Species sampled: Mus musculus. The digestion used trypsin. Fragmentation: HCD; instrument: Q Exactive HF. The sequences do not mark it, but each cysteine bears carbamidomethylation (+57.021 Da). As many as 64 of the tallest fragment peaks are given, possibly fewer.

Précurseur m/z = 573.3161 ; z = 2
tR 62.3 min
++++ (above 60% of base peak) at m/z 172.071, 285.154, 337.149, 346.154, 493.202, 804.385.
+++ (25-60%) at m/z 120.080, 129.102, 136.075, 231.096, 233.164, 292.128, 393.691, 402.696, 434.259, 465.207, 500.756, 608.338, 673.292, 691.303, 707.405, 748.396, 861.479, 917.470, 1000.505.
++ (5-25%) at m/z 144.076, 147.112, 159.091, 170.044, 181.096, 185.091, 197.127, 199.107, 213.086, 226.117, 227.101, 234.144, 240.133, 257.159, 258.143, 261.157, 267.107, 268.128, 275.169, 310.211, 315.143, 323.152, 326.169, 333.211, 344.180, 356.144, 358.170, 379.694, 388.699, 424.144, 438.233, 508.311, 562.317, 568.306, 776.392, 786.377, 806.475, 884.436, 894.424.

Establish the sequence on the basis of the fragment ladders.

Precursor: m/z 573.3161; charge: 2+; neutral mass: 1144.618 Da.

y series, C-terminal end first, starting from the mass of water plus a proton (19.018):
y1 147.112: +128.094 = K
y2 234.144: +87.032 = S
y3 333.211: +99.067 = V
y4 434.259: +101.048 = T
y5 562.317: +128.058 = Q
y6 748.396: +186.079 = W
y7 861.479: +113.083 = L/I
Gap from the last y ion to MH+: 284.15 = possibly F + H, or Q + R

Beginning at a proton (1.007), read the b ions from the N-terminus:
b2 172.071: +171.064 = possibly G + N
b3 285.154: +113.083 = L/I

Together the steps give <171.064>LLWQTVSK, with each open stretch written as its mass. Leu and Ile weigh the same, so both are written L.

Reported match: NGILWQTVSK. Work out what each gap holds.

The gap of 171.064 is NG, calculated 171.064.
Calculated mass 1144.624 Da; observed 1144.618 Da.

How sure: 99%
Matched peaks: {"y1-H2O": 129.102, "a2": 144.076, "y1": 147.112, "W immonium": 159.091, "b2": 172.071, "y2": 234.144, "a3": 257.159, "b3-NH3": 268.128, "b3": 285.154, "y3": 333.211, "y4": 434.259, "y5": 562.317, "y6": 748.396, "y7": 861.479}
Probable co-eluting peptide: NKDPLNETVVGLYQK (3+), giving y2 275.169, b3 358.170, y3 438.233, b5 568.306, y5 608.338, y6 707.405, y7 806.475